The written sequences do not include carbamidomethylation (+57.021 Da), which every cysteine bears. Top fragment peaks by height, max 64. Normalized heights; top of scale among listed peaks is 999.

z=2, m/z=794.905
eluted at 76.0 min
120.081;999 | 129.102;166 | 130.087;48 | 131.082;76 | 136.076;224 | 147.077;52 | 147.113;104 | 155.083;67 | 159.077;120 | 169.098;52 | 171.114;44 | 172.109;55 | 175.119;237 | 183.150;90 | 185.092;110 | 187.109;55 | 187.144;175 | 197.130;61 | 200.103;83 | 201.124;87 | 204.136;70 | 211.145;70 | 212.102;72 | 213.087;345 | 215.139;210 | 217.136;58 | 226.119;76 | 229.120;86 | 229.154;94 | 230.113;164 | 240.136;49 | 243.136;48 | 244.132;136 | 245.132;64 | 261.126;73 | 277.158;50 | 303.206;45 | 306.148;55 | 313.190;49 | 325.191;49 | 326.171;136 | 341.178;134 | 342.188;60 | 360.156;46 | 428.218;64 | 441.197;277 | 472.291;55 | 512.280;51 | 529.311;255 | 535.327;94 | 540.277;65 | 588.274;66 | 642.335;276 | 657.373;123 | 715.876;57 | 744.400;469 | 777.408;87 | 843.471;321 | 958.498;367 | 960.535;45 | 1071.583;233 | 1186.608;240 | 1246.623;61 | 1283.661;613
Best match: SAFPDLDVSQGPSLR
Confidence: confident
Monoisotopic mass: 1587.7893 Da
Intensity explained: 65%
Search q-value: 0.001
Residues whose order the peaks leave open: S1-A2, P12-L14
Annotated peaks: 120.08 [immonium F], 1283.66 [y12], 744.40 [y7], 958.50 [y9], 213.09 [int PD], 843.47 [y8], 441.20 [int PDLD], 642.34 [y12^2+], 529.31 [y5], 1186.61 [y11], 175.12 [y1], 1071.58 [y10], 326.17 [int PDL], 657.37 [y6], 159.08 [b2], 185.09 [int PS], 201.12 [int SL], 229.12 [int DL], 131.08 [a2], 155.08 [int GP], 715.88 [y13^2+], 306.15 [b3], 187.11 [int VS], 472.29 [y4], 169.10 [int VS-H2O], 512.28 [y5-NH3], 360.16 [int FPD]

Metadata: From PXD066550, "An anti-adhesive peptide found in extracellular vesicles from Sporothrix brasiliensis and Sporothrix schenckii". Sample origin: Sporothrix sp. Digestion of the proteins employed trypsin. Acquired on Orbitrap Exploris 480 with HCD.